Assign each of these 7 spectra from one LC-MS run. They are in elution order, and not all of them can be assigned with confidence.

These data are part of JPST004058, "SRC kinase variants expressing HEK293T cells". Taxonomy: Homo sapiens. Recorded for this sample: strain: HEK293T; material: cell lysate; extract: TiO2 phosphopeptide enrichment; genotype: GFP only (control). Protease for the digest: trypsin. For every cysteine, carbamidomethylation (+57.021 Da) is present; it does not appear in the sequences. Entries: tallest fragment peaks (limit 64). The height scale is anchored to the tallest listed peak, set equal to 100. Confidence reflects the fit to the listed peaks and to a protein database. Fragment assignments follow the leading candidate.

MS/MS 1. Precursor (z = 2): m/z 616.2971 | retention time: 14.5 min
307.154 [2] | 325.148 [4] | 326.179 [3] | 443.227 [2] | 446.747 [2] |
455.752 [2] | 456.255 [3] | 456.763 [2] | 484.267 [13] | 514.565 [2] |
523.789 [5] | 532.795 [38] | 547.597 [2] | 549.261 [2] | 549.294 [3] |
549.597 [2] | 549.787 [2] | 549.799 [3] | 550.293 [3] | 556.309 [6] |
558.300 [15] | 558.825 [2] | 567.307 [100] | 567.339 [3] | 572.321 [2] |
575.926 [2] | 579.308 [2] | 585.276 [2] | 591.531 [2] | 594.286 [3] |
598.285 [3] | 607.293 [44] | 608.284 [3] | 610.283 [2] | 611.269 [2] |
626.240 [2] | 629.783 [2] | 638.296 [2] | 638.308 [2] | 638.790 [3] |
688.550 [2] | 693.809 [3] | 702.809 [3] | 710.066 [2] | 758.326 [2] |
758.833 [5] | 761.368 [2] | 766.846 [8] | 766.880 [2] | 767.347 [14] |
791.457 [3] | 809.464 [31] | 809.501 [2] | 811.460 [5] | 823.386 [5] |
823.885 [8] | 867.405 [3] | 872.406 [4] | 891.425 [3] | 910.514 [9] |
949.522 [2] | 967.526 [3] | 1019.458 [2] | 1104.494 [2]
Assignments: b(4)-H3PO4 (325.148) | y(9)-H2O^2+ (446.747) | y(9)^2+ (455.752) | y(10)^2+ (484.267) | y(11)-H2O^2+ (523.789) | y(11)^2+ (532.795) | y(6) (556.309) | prec-H3PO4^2+ (567.307) | prec-H2O^2+ (607.293) | y(8)-H2O (791.457) | y(8) (809.464) | y(9) (910.514) | y(10)-H2O (949.522) | y(10) (967.526)
Top hit: S[Phospho]PGTPRPPGASK - 90%
Modified residues: phosphorylation on S1 | Calculated mass: 1230.5758 Da | Precursor mass error: +3.1 ppm | Explained intensity: 62%

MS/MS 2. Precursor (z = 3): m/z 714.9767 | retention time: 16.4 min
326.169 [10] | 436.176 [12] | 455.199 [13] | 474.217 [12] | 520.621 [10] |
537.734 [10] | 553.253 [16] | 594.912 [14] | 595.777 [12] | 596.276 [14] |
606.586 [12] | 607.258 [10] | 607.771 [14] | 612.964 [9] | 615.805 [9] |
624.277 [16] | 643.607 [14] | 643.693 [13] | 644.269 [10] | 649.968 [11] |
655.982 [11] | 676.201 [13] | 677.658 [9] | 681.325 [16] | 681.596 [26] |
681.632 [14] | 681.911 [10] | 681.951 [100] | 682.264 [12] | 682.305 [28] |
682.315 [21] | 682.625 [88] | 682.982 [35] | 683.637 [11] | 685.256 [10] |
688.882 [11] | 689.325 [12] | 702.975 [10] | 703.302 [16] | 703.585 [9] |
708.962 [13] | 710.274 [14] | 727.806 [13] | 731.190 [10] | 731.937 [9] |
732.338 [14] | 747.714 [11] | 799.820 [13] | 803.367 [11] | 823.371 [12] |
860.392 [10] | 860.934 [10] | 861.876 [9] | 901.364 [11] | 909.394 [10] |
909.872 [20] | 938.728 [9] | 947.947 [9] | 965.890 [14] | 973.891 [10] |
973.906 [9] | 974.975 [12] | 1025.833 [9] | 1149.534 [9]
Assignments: b(3) (326.169) | b(12)^2+ (595.777) | b(12)^2+ isotope (596.276) | y(18)^3+ (606.586) | y(13)-H3PO4^2+ (607.771) | b(13)^2+ (624.277) | y(20)^3+ (681.951) | prec-H3PO4^3+ (682.315) | prec-H2O^3+ (708.962) | y(18)-H3PO4^2+ (860.392) | y(19)^2+ (973.891)
Top hit: VPEPPSSHSQGSGPSSGS[Phospho]PER - 60%; or VPEPPSSHSQGSGPSS[Phospho]GSPER - 15%; or VPEPPSSHSQGSGPS[Phospho]SGSPER - 10%

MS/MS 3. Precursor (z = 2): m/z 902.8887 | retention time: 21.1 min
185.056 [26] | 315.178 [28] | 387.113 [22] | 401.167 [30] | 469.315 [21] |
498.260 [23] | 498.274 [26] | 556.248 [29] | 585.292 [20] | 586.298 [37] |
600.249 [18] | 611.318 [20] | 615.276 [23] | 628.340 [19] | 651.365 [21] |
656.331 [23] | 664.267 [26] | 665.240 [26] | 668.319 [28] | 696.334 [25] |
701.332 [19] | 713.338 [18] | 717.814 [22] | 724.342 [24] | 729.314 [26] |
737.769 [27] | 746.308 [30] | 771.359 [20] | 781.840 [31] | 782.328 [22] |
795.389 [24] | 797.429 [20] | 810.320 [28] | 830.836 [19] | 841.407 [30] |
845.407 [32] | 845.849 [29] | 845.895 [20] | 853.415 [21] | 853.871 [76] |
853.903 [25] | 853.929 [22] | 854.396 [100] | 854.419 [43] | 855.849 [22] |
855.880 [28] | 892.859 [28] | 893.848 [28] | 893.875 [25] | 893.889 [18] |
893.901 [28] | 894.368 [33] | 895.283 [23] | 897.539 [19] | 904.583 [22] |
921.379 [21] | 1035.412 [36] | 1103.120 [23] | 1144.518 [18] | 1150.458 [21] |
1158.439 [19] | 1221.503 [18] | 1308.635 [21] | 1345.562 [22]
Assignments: y(4) (498.274) | b(6) (585.292) | b(7) (656.331) | b(8) (713.338) | y(15)^2+ (746.308) | y(16)^2+ (781.840) | b(10) (841.407) | prec-H3PO4^2+ (853.903) | prec-H2O^2+ (893.889) | prec-NH3^2+ (894.368) | y(9) (1035.412)
Top hit: LEAAEAAGGASPDS[Phospho]PPER - 60%; or LEAAEAAGGAS[Phospho]PDSPPER - 30%

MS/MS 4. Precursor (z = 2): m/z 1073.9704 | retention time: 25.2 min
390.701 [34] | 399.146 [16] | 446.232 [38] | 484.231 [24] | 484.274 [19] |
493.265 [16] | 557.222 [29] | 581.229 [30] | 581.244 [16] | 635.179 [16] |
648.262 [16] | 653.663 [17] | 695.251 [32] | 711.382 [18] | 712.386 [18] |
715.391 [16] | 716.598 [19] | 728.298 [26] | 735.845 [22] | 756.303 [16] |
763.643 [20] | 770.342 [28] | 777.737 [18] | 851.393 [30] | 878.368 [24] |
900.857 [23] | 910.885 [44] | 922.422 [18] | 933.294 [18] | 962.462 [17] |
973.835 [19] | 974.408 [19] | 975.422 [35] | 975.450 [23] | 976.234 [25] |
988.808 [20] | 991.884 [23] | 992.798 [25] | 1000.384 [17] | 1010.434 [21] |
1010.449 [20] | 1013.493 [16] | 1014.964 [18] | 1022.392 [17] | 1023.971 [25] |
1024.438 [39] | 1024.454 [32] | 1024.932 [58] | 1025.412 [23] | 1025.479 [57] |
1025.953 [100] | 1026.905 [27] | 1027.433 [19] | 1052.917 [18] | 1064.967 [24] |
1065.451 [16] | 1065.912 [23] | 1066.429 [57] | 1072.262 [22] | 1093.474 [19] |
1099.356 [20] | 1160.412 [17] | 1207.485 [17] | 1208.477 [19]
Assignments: y(4) (446.232) | b(9) (756.303) | y(8) (878.368) | b(11)-H2O (922.422) | y(19)^2+ (974.408) | prec-NH3^2+ (1065.451) | y(11) (1207.485)
Top hit: GAAPEGDSAALAEES[Phospho]PPAPSSR - 90%
Modified residues: phosphorylation on S15 | Calculated mass: 2145.9216 Da | Precursor mass error: +2.2 ppm | Explained intensity: 9%

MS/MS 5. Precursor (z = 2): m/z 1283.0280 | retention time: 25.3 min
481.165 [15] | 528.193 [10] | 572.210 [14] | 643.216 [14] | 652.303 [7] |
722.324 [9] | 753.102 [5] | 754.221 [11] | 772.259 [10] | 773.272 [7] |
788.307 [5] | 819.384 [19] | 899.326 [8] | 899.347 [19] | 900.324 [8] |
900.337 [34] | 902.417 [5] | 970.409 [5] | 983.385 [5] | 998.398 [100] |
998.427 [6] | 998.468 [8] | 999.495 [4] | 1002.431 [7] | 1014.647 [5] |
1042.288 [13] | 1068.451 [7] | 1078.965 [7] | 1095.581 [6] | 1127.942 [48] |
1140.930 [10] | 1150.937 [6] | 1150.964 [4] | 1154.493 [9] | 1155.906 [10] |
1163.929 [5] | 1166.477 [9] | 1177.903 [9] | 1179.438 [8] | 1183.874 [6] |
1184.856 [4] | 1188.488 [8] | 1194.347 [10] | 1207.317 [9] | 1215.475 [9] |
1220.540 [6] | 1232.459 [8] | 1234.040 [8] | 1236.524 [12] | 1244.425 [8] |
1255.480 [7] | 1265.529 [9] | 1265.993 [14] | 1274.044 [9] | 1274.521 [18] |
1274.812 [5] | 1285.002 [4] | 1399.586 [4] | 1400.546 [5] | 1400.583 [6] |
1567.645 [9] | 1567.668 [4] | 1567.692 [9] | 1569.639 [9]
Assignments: b(6) (643.216) | y(6) (722.324) | y(7) (819.384) | b(8) (899.326) | b(8) isotope (900.324) | y(8)-H3PO4 (902.417) | a(9) (970.409) | b(9) (998.398) | y(22)-NH3^2+ (1154.493) | b(11) (1166.477) | y(10) (1188.488) | prec-H3PO4^2+ (1234.040) | prec-H2O^2+ (1274.044) | prec-NH3^2+ (1274.521) | y(13) (1399.586) | y(13) isotope (1400.583) | y(15) (1567.645)
Top hit: [Gln->pyro-Glu]-QENCGAQQVPAGPGTST[Phospho]PPSS[Phospho]PVR - 65%; or [Gln->pyro-Glu]-QENCGAQQVPAGPGTST[Phospho]PPS[Phospho]SPVR - 10%; or [Gln->pyro-Glu]-QENCGAQQVPAGPGTS[Phospho]TPPSS[Phospho]PVR - 5%

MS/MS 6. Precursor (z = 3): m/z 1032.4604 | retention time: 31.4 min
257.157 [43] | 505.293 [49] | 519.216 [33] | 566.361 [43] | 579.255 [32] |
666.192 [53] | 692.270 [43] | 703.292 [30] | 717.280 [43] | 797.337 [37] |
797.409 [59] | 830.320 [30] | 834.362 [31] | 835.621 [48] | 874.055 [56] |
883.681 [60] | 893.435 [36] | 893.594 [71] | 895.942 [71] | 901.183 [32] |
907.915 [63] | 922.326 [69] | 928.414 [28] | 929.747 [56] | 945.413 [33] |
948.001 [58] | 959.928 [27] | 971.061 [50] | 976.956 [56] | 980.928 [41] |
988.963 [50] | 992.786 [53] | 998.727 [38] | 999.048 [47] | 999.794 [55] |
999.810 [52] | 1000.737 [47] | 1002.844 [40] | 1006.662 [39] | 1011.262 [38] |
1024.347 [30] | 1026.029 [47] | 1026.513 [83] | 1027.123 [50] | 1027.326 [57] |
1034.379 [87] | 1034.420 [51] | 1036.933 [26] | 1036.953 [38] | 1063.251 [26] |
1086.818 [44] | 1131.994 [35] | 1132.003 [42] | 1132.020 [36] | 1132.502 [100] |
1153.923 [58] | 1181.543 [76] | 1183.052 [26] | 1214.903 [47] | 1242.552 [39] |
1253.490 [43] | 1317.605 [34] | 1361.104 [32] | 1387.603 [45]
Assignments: y(5) (566.361) | y(9)-NH3 (945.413) | prec-H3PO4^3+ (999.794) | y(22)^2+ (1132.003) | y(22)^2+ isotope (1132.502) | y(23)^2+ (1181.543) | y(24)-H3PO4^2+ (1183.052) | y(27)^2+ (1317.605) | y(28)^2+ (1361.104)
Top hit: AESSSGGGTVPSSAGILEQGPS[Phospho]PGDGS[Phospho]PPKPK - 30%; or AESSSGGGTVPS[Phospho]SAGILEQGPSPGDGS[Phospho]PPKPK - 10%; or AESSSGGGTVPSS[Phospho]AGILEQGPSPGDGS[Phospho]PPKPK - 10%; or AESSSGGGTVPS[Phospho]SAGILEQGPS[Phospho]PGDGSPPKPK - 5%

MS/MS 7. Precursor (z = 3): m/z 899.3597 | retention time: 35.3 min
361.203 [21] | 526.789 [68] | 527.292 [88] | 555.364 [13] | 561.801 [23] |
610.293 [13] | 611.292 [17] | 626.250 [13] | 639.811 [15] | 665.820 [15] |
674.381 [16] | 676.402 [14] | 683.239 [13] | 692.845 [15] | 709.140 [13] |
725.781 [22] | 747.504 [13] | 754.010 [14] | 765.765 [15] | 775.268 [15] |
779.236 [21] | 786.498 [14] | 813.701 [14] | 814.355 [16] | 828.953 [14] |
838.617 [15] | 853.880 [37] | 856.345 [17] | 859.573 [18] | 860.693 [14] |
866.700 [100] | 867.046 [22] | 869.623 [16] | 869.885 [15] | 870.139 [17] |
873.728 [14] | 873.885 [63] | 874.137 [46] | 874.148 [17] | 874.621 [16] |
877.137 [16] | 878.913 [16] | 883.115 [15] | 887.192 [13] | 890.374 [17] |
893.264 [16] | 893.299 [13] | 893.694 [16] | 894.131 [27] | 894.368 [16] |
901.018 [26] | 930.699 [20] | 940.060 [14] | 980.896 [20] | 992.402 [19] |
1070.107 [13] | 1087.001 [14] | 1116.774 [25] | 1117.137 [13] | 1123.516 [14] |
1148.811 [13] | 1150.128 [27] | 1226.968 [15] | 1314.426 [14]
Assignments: y(10)^2+ (526.789) | y(10)^2+ isotope (527.292) | y(11)^2+ (610.293) | y(6) (674.381) | prec-H3PO4^3+ (866.700) | prec-NH3^3+ (893.694) | b(11) (1314.426)
Top hit: NRS[Phospho]PSDSDMEDYS[Phospho]PPPSLSEVAR - 10%; or NRS[Phospho]PSDSDMEDY[Phospho]SPPPSLSEVAR - 10%; or NRSPSDS[Phospho]DMEDYS[Phospho]PPPSLSEVAR - 10%; or NRSPSDS[Phospho]DMEDY[Phospho]SPPPSLSEVAR - 5%